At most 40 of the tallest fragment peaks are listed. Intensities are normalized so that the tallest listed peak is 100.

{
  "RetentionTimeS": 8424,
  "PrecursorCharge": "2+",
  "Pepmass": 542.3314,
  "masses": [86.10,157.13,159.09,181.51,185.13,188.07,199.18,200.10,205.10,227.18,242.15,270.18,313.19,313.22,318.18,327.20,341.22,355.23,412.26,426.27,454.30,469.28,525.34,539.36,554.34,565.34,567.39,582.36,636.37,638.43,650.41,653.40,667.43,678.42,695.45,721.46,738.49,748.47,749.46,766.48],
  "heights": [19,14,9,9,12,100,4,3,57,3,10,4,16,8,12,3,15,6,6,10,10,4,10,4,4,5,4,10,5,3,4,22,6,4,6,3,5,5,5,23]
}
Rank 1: ALGVLAQLIW (prob. 99%)
Precursor neutral mass: 1082.648 Da; Termini: one end was not made by the enzyme
Peaks accounted for: 205.10: y1, 318.18: y2, 185.13: b2, 242.15: b3, 341.22: b4, 454.30: b5, 525.34: b6, 653.40: b7, 766.48: b8, 636.37: b7-NH3, 748.47: b8-H2O, 749.46: b8-NH3, 157.13: a2, 313.22: a4, 738.49: a8, 199.18: internal LI-CO, 200.10: internal AQ, 227.18: internal LI, 270.18: internal LGV, 313.19: internal LAQ, 355.23: internal QLI, 412.26: internal VLAQ, 426.27: internal LAQL, 86.10: L/I immonium, 159.09: W immonium

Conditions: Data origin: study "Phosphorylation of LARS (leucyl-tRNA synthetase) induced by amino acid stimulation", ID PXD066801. Sample organism: Homo sapiens. The peptides come from proteins digested with trypsin. The measurements were made on Orbitrap Eclipse.